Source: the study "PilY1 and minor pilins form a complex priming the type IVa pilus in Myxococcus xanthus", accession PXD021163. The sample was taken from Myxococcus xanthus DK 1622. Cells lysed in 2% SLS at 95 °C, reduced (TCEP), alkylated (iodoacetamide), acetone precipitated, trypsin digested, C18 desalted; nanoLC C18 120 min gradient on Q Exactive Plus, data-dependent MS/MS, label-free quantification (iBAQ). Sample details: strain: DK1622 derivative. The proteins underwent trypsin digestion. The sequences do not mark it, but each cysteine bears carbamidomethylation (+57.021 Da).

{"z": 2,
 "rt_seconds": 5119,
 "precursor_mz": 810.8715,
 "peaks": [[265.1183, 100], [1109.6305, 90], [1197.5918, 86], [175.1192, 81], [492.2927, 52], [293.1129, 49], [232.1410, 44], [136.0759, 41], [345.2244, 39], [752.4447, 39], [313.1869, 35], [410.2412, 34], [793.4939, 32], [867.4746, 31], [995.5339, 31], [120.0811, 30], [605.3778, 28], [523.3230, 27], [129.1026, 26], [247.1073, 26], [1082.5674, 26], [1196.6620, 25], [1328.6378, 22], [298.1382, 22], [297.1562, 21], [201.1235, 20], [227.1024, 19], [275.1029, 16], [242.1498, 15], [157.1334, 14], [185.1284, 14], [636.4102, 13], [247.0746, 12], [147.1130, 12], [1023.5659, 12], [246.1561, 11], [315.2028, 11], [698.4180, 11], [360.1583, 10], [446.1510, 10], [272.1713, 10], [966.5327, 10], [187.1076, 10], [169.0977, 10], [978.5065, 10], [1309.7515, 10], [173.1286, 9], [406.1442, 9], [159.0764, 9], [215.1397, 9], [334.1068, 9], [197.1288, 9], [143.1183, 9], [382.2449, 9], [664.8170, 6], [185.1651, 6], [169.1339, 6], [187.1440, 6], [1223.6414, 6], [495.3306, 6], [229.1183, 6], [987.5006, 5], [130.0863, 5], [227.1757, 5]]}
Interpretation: EYMDSQDFLFLGR
Match confidence: firm, 99%
Other contenders: none in contention
Modifications: none; Molecular formula: C73H105N17O23S; Cleavages seen: 11 of 12; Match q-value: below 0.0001; Protein: Glutamine--fructose-6-phosphate aminotransferase [isomerizing] (glmS, A0AAE6FX39); Precursor neutral mass: 1619.728 Da; Order not fixed by the main ion series: E1-Y2
Ions assigned:
120.0811 → immonium F
136.0759 → immonium Y
175.1192 → y1
232.1410 → y2
247.0746 → internal-MD
265.1183 → a2
275.1029 → b2-18
293.1129 → b2
334.1068 → internal-MDS
345.2244 → y3
406.1442 → b3-18
446.1510 → internal-DSQD
492.2927 → y4
605.3778 → y5
664.8170 → y11^2
752.4447 → y6
867.4746 → y7
978.5065 → y8-17
995.5339 → y8
1082.5674 → y9
1197.5918 → y10
1328.6378 → y11
Likely interfering peptide: AIQLSPGGSIPELLAR/2 at m/z 811.47, with b2 185.1284, y2 246.1561, b3 313.1869, y6 698.4180, y11 1109.6305, y12 1196.6620, y13 1309.7515